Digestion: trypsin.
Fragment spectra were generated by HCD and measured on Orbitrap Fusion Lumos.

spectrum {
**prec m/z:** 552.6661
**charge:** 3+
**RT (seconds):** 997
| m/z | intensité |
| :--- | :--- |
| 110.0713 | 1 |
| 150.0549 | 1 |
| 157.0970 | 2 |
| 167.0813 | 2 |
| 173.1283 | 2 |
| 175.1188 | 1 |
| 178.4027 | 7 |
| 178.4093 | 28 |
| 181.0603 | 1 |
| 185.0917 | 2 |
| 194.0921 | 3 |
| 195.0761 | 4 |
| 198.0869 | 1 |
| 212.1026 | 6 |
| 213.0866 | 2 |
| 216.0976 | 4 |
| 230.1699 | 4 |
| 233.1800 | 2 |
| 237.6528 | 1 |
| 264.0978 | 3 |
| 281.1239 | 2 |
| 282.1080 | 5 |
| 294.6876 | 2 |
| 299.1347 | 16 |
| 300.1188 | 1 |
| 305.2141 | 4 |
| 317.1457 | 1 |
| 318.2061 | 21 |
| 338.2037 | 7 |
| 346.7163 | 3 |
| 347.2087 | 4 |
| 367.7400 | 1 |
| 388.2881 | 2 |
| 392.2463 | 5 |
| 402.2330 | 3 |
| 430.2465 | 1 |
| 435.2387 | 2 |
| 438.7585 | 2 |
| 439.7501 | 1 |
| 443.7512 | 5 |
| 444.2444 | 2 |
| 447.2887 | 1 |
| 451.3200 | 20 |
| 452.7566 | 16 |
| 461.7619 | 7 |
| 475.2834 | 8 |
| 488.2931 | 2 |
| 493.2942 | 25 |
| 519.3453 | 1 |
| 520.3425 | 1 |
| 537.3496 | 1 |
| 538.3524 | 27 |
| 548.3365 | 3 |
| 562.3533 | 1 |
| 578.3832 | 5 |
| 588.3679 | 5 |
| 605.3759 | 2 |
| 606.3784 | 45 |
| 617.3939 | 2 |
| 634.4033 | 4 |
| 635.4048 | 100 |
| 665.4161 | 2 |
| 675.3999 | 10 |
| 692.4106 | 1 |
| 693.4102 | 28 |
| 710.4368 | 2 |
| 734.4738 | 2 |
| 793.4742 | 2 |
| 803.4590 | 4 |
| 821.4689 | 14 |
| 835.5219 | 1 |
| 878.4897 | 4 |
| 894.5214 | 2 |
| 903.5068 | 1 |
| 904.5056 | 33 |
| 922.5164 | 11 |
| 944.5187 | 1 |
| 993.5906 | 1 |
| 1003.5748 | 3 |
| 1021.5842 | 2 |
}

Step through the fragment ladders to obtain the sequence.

Precursor (3+) at m/z 552.6661: neutral mass 1654.976 Da.

y ladder, starting at 19.018 for water plus a proton, read from the C-terminus:
y1 451.3200: +432.3022 = K(+304.21)
y2 538.3524: +87.0324 = S
y3 635.4048: +97.0524 = P
y4 734.4738: +99.0690 = V
y5 835.5219: +101.0481 = T
From the final y ion to the full peptide (MH+): 820.46 = a gap that this step does not resolve

For the b series, read from the N-terminus and start from a proton (1.007):
b1 392.2463: +391.2390 = S with the terminal +304.21
b2 493.2942: +101.0479 = T
b3 606.3784: +113.0842 = L/I
b4 693.4102: +87.0318 = S
b5 821.4689: +128.0587 = Q
b6 922.5164: +101.0475 = T
b7 1021.5842: +99.0678 = V
What remains between the final b ion and the whole peptide (MH+, less water)? 616.39 = a gap that this step does not resolve

Spectrum assigned to [TMTpro]-STLSQTVPSK[TMTpro] (calc. 1654.975 Da). The masses do not tell L from I, so that choice is not read from the ladders.

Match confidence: very strong
Marked peaks:
451.3200	y1+
538.3524	y2+
635.4048	y3+
318.2061	y3++
734.4738	y4+
367.7400	y4++
835.5219	y5+
392.2463	b1+
493.2942	b2+
606.3784	b3+
693.4102	b4+
821.4689	b5+
922.5164	b6+
1021.5842	b7+
520.3425	y2-H2O+
617.3939	y3-H2O+
475.2834	b2-H2O+
588.3679	b3-H2O+
675.3999	b4-H2O+
803.4590	b5-H2O+
904.5056	b6-H2O+
1003.5748	b7-H2O+
578.3832	a3+
665.4161	a4+
793.4742	a5+
894.5214	a6+
993.5906	a7+
157.0970	internal PS-CO
167.0813	internal PS-H2O
185.0917	internal PS
198.0869	internal SQ-H2O
216.0976	internal SQ
299.1347	internal SQT-H2O
317.1457	internal SQT
305.2141	intact tag